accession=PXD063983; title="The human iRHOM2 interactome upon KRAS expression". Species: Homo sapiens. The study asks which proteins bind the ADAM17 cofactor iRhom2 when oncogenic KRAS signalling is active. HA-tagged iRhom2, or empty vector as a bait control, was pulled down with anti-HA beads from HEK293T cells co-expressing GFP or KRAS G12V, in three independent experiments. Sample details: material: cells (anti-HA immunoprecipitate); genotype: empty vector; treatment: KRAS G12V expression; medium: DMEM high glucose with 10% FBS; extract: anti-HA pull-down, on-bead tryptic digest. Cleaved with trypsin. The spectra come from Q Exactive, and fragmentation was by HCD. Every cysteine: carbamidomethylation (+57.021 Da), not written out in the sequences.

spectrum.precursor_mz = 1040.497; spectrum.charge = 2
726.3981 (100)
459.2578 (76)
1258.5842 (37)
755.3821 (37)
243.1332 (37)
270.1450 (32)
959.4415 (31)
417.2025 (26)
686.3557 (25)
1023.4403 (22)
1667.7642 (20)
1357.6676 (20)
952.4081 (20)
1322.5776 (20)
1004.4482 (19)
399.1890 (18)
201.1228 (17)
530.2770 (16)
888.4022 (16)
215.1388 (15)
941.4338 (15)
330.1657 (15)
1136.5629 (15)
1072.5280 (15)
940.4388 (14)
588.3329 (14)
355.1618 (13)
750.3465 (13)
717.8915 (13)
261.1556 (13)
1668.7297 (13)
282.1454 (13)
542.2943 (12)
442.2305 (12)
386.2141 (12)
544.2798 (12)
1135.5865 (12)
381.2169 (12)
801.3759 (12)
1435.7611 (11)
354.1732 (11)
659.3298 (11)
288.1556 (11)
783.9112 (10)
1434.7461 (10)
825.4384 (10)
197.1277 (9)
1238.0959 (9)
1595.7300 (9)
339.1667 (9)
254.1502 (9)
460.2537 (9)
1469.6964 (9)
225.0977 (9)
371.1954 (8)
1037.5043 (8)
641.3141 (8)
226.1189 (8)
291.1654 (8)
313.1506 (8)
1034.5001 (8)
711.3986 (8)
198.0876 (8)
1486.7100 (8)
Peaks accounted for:
261.1556,y_2+
270.1450,b_3-H2O+
288.1556,b_3+
313.1506,internal-PTN
330.1657,internal-SLE
371.1954,internal-GEIA
399.1890,b_4-H2O+
417.2025,b_4+
442.2305,y_4-NH3+
459.2578,y_4+
530.2770,b_5+
542.2943,y_5-CH4SO+
641.3141,b_6-H2O+
659.3298,b_6+
750.3465,y_7+
801.3759,y_8-CH4SO+
888.4022,y_17-NH3++
952.4081,y_9+
959.4415,y_10-CH4SO+
1023.4403,y_10+
1072.5280,y_11-CH4SO+
1258.5842,y_13-CH4SO+
1322.5776,y_13+
1357.6676,y_14-CH4SO+
1486.7100,y_15-CH4SO+
Leading candidate: SSLELEVGEIASDGSM(ox)PTNK, 95%
Mods: oxidation on M16; Formula: C85H142N22O36S; Explained intensity: 44%; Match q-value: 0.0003; Source protein: Intermembrane lipid transfer protein VPS13C (VPS13C, Q709C8); Position in protein: 2878-2897; Order taken from the database: S1-L3, G8-I10, S12-D13, G14-M16, P17-T18, N19-K20